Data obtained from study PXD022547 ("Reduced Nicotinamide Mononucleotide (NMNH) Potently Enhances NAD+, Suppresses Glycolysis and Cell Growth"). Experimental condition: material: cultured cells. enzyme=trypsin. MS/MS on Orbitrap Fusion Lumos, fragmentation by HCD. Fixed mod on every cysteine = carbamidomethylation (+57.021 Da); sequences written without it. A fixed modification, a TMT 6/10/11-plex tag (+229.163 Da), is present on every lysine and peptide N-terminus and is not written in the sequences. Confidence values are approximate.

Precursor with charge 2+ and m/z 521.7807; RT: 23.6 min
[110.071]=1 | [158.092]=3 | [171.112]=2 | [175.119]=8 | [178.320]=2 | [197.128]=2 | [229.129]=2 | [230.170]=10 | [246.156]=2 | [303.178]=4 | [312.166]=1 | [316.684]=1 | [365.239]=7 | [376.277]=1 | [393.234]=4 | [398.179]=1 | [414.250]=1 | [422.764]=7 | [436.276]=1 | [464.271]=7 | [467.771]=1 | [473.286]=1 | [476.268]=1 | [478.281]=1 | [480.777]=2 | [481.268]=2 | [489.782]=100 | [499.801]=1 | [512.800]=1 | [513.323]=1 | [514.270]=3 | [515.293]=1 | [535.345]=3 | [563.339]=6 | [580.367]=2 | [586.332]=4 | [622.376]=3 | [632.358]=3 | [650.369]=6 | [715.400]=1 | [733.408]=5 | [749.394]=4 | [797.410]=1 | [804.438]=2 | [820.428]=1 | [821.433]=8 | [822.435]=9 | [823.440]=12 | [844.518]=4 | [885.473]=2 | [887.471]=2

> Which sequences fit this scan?
YAVSM[Oxidation]AR
Confidence in the match: 99%

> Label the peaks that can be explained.
  175.119 y1
  246.156 y2
  393.234 b1
  464.271 b2
  563.339 b3
  650.369 b4
  797.410 b5
  158.092 y1-NH3
  229.129 y2-NH3
  515.293 y5-CH4SO
  586.332 y6-CH4SO
  632.358 b4-H2O
  733.408 b5-CH4SO
  365.239 a1
  436.276 a2
  535.345 a3
  622.376 a4
  489.782 precursor-CH4SO++
  230.170 cleaved tag

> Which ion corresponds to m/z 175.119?
The peak at m/z 175.119 belongs to y1, i.e. the last residue (R), charge 1+.